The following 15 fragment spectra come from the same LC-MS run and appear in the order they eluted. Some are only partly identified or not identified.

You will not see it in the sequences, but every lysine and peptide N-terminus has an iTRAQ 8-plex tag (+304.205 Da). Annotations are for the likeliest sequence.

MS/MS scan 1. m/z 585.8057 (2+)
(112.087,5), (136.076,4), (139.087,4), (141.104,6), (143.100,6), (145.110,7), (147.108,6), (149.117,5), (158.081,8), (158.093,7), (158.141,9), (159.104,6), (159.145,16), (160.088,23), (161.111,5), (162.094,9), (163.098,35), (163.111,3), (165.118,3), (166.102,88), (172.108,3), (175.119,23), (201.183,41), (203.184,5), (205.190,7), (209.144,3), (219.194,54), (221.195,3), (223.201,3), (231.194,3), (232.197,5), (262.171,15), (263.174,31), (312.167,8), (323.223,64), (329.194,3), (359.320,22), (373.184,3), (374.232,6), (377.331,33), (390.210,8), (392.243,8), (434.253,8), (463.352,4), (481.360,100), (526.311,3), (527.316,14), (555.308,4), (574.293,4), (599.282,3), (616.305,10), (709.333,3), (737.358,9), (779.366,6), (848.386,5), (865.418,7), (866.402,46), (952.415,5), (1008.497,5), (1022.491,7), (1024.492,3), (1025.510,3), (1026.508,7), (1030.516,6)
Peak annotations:
175.119 → y(1) +R
329.194 → y(3) +PG
574.293 → y(6) +SAS
737.358 → y(7) +Y
434.253 → b(1) +E
158.093 → y(1)-NH3
312.167 → y(3)-NH3
112.087 → imm(R-NH3)
136.076 → imm(Y)
Interpretation: EYSASPGR - 0.70; SYPETGGR - 0.05; anything else - 0.25
Measured neutral mass: 1169.597 Da

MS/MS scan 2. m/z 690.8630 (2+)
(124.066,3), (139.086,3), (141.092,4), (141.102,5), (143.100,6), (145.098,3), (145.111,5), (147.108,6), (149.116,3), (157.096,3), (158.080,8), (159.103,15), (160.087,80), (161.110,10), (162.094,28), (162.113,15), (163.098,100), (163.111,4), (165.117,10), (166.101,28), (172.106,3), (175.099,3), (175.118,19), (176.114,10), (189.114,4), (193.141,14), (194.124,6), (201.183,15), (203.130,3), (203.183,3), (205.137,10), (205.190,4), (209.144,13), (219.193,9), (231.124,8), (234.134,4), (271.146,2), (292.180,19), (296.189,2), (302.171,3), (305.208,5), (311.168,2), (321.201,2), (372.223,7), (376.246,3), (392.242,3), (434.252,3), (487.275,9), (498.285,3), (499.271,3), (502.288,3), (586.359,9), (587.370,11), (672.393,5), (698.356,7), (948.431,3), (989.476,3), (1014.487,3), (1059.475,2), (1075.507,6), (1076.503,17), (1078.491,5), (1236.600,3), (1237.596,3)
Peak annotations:
175.118 → y(1) +R
698.356 → y(6)
989.476 → y(8) +QY
392.242 → b(1) +S
502.288 → b(2)-H2O
Interpretation: SQYPNQPSR - 0.90
Error: +1.0 ppm
Bond coverage: 3 of 8
From protein: Nuclear receptor subfamily 2, group F, member 1a (A0A3Q1FW46)
Measured neutral mass: 1379.711 Da

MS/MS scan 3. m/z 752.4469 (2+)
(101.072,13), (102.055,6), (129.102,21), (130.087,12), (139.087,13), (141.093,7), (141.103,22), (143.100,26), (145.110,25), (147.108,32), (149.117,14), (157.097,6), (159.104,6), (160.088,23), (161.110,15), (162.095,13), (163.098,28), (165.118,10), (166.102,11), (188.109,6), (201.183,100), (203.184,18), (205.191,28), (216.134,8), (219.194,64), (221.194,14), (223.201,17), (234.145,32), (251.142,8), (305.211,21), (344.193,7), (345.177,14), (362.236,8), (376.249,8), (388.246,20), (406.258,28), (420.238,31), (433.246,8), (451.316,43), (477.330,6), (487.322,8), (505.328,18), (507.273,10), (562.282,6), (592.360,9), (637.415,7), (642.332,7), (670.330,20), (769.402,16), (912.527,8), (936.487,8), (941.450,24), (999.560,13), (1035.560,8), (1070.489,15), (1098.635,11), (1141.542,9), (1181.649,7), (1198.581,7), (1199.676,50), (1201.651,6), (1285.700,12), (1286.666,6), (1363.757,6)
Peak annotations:
451.316 → y(1) +K
637.415 → y(3) +SV
912.527 → y(6) +SST
999.560 → y(7) +S
1098.635 → y(8) +V
406.258 → b(1) +T
505.328 → b(2) +V
592.360 → b(3) +S
936.487 → b(7)-H2O
1035.560 → b(8)-H2O
477.330 → a(2)
305.211 → cleaved tag
Interpretation: TVSSSTSVK - 0.99
Error: +1.8 ppm
Bond coverage: 5 of 8
From protein: VAMP associated protein B and C (A0A3Q1FBT7)
Measured neutral mass: 1502.879 Da

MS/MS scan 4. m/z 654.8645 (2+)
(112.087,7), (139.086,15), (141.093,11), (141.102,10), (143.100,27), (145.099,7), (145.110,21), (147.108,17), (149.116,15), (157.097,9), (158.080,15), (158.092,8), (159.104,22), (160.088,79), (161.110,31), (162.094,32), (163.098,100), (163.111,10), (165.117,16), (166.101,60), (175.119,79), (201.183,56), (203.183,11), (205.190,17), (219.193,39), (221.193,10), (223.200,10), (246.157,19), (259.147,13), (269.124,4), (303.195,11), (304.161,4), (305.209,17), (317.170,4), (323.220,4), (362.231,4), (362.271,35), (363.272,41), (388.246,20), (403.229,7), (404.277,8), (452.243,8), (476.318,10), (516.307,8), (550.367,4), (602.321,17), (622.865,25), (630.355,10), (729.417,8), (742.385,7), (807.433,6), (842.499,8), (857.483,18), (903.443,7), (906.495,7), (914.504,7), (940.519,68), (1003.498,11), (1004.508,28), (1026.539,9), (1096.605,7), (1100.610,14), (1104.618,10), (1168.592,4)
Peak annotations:
175.119 → y(1) +R
304.161 → y(2) +E
403.229 → y(3) +V
630.355 → y(5) +QV
729.417 → y(6) +V
857.483 → y(7) +Q
452.243 → b(1) +M[+15.9949]
807.433 → b(4) +QVQ
906.495 → b(5) +V
158.092 → y(1)-NH3
516.307 → b(2)-CH4SO
842.499 → b(5)-CH4SO
622.865 → p-CH4SO++
112.087 → imm(R-NH3)
305.209 → cleaved tag
Interpretation: M[+15.9949]QVQVVER - 0.90
Error: -2.3 ppm
Bond coverage: 7 of 7
Measured neutral mass: 1307.714 Da

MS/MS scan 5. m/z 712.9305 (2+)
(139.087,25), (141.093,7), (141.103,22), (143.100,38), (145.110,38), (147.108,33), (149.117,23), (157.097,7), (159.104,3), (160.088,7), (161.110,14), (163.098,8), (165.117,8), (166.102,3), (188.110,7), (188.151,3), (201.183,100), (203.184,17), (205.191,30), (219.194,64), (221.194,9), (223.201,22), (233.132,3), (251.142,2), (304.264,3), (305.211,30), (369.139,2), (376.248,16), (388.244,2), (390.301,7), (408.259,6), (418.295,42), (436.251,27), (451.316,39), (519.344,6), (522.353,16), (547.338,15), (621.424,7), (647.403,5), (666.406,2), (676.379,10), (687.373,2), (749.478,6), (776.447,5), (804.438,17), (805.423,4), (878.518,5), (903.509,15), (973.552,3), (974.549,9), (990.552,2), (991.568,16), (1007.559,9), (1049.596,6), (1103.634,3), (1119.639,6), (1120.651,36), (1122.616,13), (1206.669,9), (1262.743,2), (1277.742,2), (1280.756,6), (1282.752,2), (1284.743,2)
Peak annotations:
451.316 → y(1) +K
522.353 → y(2) +A
621.424 → y(3) +V
749.478 → y(4) +Q
878.518 → y(5) +E
1007.559 → y(6) +E
418.295 → b(1) +L
547.338 → b(2) +E
676.379 → b(3) +E
804.438 → b(4) +Q
903.509 → b(5) +V
974.549 → b(6) +A
390.301 → a(1)
519.344 → a(2)
776.447 → a(4)
305.211 → cleaved tag
Interpretation: LEEQVAK - 0.99
Error: -2.2 ppm
Bond coverage: 6 of 6
Measured neutral mass: 1423.846 Da

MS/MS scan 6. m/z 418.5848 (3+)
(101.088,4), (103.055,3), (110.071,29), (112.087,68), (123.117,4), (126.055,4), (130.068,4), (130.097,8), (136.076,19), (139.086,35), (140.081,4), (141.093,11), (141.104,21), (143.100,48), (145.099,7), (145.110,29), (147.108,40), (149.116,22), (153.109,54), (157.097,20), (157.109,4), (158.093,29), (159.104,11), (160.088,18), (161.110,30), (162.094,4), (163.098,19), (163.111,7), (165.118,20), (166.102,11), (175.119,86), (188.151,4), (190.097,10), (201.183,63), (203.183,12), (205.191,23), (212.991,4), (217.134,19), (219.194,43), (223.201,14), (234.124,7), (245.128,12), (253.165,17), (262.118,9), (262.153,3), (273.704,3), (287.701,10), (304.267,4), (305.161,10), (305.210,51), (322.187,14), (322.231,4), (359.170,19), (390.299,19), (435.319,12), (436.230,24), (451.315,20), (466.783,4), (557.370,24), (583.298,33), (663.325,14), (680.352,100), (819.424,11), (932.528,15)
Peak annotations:
175.119 → y(1) +R
322.187 → y(2) +F
436.230 → y(3) +N
583.298 → y(4) +F
680.352 → y(5) +P
287.701 → b(2)++ +IR
466.783 → b(5)++ +PFN
157.109 → y(1)-H2O
158.093 → y(1)-NH3
305.161 → y(2)-NH3
663.325 → y(5)-NH3
819.424 → y(6)-NH3
557.370 → b(2)-NH3
390.299 → a(1)
359.170 → internal-PFN
112.087 → imm(R-NH3)
305.210 → cleaved tag
Interpretation: IRPFNFR - 0.99
Error: -1.7 ppm
Bond coverage: 5 of 6
Measured neutral mass: 1252.733 Da

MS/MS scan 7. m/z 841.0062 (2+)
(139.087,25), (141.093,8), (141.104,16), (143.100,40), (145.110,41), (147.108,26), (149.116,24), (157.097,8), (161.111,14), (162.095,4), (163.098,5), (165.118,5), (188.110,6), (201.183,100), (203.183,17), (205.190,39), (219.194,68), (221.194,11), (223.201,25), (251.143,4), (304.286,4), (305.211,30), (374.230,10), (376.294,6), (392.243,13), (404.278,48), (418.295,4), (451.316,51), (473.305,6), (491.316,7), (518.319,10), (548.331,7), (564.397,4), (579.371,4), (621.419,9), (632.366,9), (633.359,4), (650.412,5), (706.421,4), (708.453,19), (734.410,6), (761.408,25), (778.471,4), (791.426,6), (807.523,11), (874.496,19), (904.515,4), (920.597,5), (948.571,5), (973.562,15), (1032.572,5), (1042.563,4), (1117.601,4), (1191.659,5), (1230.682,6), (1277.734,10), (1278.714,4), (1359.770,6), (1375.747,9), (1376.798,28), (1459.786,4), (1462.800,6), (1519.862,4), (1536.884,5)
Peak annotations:
451.316 → y(1) +K
564.397 → y(2) +L
621.419 → y(3) +G
708.453 → y(4) +S
807.523 → y(5) +V
920.597 → y(6) +I
1277.734 → y(9) +NNE
404.278 → b(1) +V
518.319 → b(2) +N
632.366 → b(3) +N
761.408 → b(4) +E
874.496 → b(5) +I
973.562 → b(6) +V
1117.601 → b(8) +SG
1230.682 → b(9) +L
1042.563 → b(7)-H2O
305.211 → cleaved tag
Interpretation: VNNEIVSGLK - 0.99
Error: -3.1 ppm
Bond coverage: 9 of 9
From protein: Rho GDP-dissociation inhibitor 1 (ARHGDIA, A0A3Q1EYY4)
Measured neutral mass: 1679.998 Da

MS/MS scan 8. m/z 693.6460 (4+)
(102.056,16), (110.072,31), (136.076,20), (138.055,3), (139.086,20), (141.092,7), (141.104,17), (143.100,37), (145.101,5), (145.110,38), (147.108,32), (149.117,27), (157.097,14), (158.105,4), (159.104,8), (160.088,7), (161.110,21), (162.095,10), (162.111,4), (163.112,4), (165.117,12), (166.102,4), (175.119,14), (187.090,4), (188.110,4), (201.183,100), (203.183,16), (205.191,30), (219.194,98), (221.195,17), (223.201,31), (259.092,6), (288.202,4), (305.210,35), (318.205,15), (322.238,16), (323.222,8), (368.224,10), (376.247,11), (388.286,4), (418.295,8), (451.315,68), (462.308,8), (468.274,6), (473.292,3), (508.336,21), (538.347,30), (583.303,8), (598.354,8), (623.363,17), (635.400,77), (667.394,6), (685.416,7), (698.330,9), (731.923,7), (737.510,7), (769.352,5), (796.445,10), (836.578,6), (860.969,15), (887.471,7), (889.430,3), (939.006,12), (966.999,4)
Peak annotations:
451.315 → y(1) +K
538.347 → y(2) +S
635.400 → y(3) +P
318.205 → y(3)++
737.510 → b(1) +K
836.578 → b(2) +V
462.308 → b(3)++ +S
731.923 → b(8)++
796.445 → b(9)++ +E
860.969 → b(10)++ +E
939.006 → b(12)++ +VG
468.274 → y(6)-NH3++
102.056 → imm(E)
305.210 → cleaved tag
Interpretation: KVSPQNEAEEVGFIPSK - 0.99
Error: -3.0 ppm
Bond coverage: 10 of 16
Measured neutral mass: 2770.555 Da

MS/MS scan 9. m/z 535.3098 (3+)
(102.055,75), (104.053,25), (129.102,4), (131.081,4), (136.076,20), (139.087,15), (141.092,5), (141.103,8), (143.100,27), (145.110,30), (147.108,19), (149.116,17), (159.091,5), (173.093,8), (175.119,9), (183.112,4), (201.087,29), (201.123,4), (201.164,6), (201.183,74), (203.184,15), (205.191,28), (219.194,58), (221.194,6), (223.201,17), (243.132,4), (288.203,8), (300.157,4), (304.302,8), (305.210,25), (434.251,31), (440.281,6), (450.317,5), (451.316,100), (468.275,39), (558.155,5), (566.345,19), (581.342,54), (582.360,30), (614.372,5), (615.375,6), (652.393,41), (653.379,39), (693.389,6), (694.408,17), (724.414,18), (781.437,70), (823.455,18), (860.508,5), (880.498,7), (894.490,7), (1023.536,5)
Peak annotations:
451.316 → y(1) +K
566.345 → y(2) +D
653.379 → y(3) +S
724.414 → y(4) +A
468.275 → b(1) +Y
652.393 → b(3) +LA
781.437 → b(4) +E
880.498 → b(5) +V
440.281 → a(1)
300.157 → internal-AEV
102.055 → imm(E)
136.076 → imm(Y)
305.210 → cleaved tag
Interpretation: YLAEVASDK - 0.99
Error: -0.2 ppm
Bond coverage: 7 of 8
From protein: 14-3-3 protein zeta-like (A0A3Q1F6K3)
Measured neutral mass: 1602.908 Da

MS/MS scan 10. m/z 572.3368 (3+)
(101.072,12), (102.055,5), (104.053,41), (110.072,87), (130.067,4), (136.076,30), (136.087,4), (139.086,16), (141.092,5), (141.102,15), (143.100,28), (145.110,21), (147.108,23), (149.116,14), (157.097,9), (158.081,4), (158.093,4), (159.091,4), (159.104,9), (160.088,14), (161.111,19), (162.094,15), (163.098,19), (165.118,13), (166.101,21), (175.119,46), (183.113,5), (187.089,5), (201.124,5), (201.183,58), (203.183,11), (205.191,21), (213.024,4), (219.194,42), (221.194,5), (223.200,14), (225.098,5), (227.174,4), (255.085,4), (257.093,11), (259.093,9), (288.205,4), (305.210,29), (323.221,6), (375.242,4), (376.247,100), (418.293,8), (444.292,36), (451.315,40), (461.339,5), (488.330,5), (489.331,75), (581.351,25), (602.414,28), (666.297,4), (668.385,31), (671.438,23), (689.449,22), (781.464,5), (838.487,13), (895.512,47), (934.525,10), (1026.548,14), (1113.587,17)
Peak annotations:
175.119 → y(1) +R
288.205 → y(2) +I
444.292 → y(4) +GV
581.351 → y(5) +H
668.385 → y(6) +S
781.464 → y(7) +L
838.487 → y(8) +G
895.512 → y(9) +G
1026.548 → y(10) +M
1113.587 → y(11) +S
376.247 → b(1) +A
489.331 → b(2) +I
602.414 → b(3) +L
689.449 → b(4) +S
934.525 → b(7) +MGG
158.093 → y(1)-NH3
671.438 → b(4)-H2O
461.339 → a(2)
157.097 → internal-GV
183.113 → internal-LS-H2O
201.124 → internal-LS
225.098 → internal-SH
227.174 → internal-IL
104.053 → imm(M)
110.072 → imm(H)
305.210 → cleaved tag
Interpretation: AILSMGGLSHGVIR - 0.99
Error: +1.1 ppm
Bond coverage: 12 of 13
Measured neutral mass: 1713.989 Da

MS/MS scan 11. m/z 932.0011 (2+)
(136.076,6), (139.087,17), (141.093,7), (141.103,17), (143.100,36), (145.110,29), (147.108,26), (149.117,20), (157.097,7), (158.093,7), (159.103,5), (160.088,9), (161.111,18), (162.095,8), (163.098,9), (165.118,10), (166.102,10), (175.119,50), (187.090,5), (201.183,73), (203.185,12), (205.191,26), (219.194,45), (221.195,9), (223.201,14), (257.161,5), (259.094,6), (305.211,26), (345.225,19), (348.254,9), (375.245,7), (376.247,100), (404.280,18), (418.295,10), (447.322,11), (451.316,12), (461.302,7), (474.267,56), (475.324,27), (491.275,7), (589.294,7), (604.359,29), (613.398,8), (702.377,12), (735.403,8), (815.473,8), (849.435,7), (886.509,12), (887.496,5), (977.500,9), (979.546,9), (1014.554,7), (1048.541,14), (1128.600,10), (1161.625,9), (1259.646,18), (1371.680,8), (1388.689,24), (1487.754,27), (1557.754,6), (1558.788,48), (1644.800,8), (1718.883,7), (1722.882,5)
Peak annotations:
175.119 → y(1) +R
345.225 → y(3) +AV
474.267 → y(4) +E
589.294 → y(5) +D
702.377 → y(6) +I
815.473 → y(7) +I
886.509 → y(8) +A
1014.554 → y(9) +Q
1128.600 → y(10) +N
1259.646 → y(11) +M
1388.689 → y(12) +E
1487.754 → y(13) +V
376.247 → b(1) +A
475.324 → b(2) +V
604.359 → b(3) +E
735.403 → b(4) +M
849.435 → b(5) +N
977.500 → b(6) +Q
1048.541 → b(7) +A
1161.625 → b(8) +I
158.093 → y(1)-NH3
257.161 → y(2)-NH3
1371.680 → y(12)-NH3
348.254 → a(1)
447.322 → a(2)
305.211 → cleaved tag
Interpretation: AVEMNQAIIDEAVR - 0.99
Error: +0.1 ppm
Bond coverage: 12 of 13
From protein: D-glutamate cyclase (A0A3Q1FUK9)
Measured neutral mass: 1861.988 Da

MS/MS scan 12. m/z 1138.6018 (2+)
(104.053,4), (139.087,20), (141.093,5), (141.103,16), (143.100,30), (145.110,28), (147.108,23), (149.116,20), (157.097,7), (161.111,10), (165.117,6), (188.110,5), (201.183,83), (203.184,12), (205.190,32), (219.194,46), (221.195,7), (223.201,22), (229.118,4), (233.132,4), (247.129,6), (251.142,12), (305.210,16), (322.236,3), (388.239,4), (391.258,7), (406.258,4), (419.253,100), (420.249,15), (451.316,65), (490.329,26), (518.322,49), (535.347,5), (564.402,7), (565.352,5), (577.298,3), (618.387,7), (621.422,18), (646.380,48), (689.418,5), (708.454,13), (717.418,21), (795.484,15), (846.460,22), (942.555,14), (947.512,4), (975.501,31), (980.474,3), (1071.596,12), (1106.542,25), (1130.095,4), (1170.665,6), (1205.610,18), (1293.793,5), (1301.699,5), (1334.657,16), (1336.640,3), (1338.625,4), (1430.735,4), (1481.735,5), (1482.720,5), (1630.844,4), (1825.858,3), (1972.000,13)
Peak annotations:
451.316 → y(1) +K
564.402 → y(2) +L
621.422 → y(3) +G
708.454 → y(4) +S
795.484 → y(5) +S
942.555 → y(6) +F
1071.596 → y(7) +E
1170.665 → y(8) +V
1301.699 → y(9) +M
1430.735 → y(10) +E
419.253 → b(1) +N
518.322 → b(2) +V
646.380 → b(3) +Q
717.418 → b(4) +A
846.460 → b(5) +E
975.501 → b(6) +E
1106.542 → b(7) +M
1205.610 → b(8) +V
1334.657 → b(9) +E
391.258 → a(1)
490.329 → a(2)
618.387 → a(3)
689.418 → a(4)
947.512 → a(6)
1130.095 → p-NH3++
229.118 → internal-VE
104.053 → imm(M)
305.210 → cleaved tag
Interpretation: NVQAEEMVEFSSGLK - 0.99
Error: -3.9 ppm
Bond coverage: 14 of 14
Measured neutral mass: 2275.189 Da

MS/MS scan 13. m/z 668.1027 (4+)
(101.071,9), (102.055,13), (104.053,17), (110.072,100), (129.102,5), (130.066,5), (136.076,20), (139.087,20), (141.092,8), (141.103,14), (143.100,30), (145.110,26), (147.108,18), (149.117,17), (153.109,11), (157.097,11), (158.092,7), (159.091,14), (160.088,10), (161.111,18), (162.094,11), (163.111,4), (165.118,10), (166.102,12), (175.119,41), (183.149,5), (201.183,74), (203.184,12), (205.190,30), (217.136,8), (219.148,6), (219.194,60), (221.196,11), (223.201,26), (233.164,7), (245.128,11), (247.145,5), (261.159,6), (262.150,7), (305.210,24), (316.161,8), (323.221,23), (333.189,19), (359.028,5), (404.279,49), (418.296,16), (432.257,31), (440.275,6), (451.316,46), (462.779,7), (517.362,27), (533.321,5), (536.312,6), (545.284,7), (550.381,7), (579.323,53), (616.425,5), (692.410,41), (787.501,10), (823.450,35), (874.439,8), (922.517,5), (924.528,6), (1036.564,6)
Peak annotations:
175.119 → y(1) +R
262.150 → y(2) +S
333.189 → y(3) +A
432.257 → y(4) +V
579.323 → y(5) +F
692.410 → y(6) +L
823.450 → y(7) +M
922.517 → y(8) +V
1036.564 → y(9) +N
404.279 → b(1) +V
517.362 → b(2) +I
616.425 → b(3) +V
787.501 → b(5) +GN
462.779 → b(6)++ +H
536.312 → b(7)++ +F
545.284 → b(11)+++
874.439 → b(12)++ +N
158.092 → y(1)-NH3
245.128 → y(2)-NH3
316.161 → y(3)-NH3
129.102 → internal-VG-CO
157.097 → internal-VG
219.148 → internal-FV-CO
233.164 → internal-LF-CO
247.145 → internal-FV
261.159 → internal-LF
104.053 → imm(M)
110.072 → imm(H)
136.076 → imm(Y)
305.210 → cleaved tag
Interpretation: VIVGNHFYHFDNVMLFVASR - 0.99
Error: -2.8 ppm
Bond coverage: 15 of 19
From protein: Hemopexin (A0A3Q1EJR0)
Measured neutral mass: 2668.382 Da

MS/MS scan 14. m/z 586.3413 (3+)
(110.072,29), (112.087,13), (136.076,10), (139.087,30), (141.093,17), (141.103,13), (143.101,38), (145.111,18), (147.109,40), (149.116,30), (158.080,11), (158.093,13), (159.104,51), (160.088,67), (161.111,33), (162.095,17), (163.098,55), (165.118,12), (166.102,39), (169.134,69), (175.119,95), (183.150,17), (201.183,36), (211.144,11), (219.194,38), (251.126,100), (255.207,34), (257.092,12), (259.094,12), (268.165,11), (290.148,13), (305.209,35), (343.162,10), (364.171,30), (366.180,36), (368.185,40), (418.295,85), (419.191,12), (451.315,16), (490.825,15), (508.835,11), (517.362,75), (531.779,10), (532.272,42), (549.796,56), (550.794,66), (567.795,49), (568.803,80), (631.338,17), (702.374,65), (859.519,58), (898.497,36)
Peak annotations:
175.119 → y(1) +R
290.148 → y(2) +D
419.191 → y(3) +E
532.272 → y(4) +I
631.338 → y(5) +V
702.374 → y(6) +A
898.497 → y(8) +PV
418.295 → b(1) +L
517.362 → b(2) +V
859.519 → b(6)
158.093 → y(1)-NH3
268.165 → internal-PVA
343.162 → internal-LGGD
112.087 → imm(R-NH3)
Interpretation: LVLGGDPVAVIEDR - 0.99
Error: -1.0 ppm
Bond coverage: 9 of 13
From protein: Mannose-6-phosphate isomerase (A0A3Q1H414)
Measured neutral mass: 1756.002 Da

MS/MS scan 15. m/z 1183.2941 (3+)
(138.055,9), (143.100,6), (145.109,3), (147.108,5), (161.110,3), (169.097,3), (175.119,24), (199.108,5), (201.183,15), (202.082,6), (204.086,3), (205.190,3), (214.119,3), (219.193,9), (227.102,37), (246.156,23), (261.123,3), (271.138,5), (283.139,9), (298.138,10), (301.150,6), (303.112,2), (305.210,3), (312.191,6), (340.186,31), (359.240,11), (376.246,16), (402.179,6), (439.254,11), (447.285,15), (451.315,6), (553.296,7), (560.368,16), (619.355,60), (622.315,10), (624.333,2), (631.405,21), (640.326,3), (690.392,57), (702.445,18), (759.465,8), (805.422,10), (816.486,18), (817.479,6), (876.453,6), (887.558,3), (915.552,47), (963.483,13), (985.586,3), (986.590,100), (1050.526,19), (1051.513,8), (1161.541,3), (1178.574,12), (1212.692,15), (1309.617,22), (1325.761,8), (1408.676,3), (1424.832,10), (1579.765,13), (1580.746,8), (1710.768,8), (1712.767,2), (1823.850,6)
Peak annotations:
175.119 → y(1) +R
246.156 → y(2) +A
359.240 → y(3) +I
619.355 → y(5) +PY
690.392 → y(6) +A
805.422 → y(7) +D
876.453 → y(8) +A
963.483 → y(9) +S
1050.526 → y(10) +S
1178.574 → y(11) +Q
1309.617 → y(12) +M
1408.676 → y(13) +V
1579.765 → y(15) +GN
1710.768 → y(16) +M
1823.850 → y(17) +I
376.246 → b(1) +A
447.285 → b(2) +A
560.368 → b(3) +L
631.405 → b(4) +A
702.445 → b(5) +A
759.465 → b(6) +G
816.486 → b(7) +G
915.552 → b(8) +V
986.590 → b(9) +A
1212.692 → b(11) +PE
1325.761 → b(12) +L
1424.832 → b(13) +V
1161.541 → y(11)-NH3
887.558 → a(8)
169.097 → internal-AP
199.108 → internal-PE-CO
202.082 → internal-NS
214.119 → internal-VN
227.102 → internal-PE
261.123 → internal-PY
271.138 → internal-GNV
283.139 → internal-VNS-H2O
298.138 → internal-APE
301.150 → internal-VNS
303.112 → internal-MGN
340.186 → internal-PEL
402.179 → internal-MGNV
439.254 → internal-PELV
553.296 → internal-PELVN
640.326 → internal-PELVNS
305.210 → cleaved tag
Interpretation: AALAAGGVAPELVNSVIMGNVMQSSADAPYIAR - 0.99
Error: +3.5 ppm
Bond coverage: 27 of 32
Measured neutral mass: 3546.860 Da

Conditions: Organism(s): Acanthochromis polyacanthus. The sample: material: whole brain; time: juvenile, 5 weeks old; extract: protein, tryptic peptides, SCX fractionated; mixed channels: control and elevated CO2 (short-term, long-term, inter-generational) for sensitive and tolerant parental phenotypes. Enzymatic digestion was performed using trypsin. Spectra from Q Exactive HF.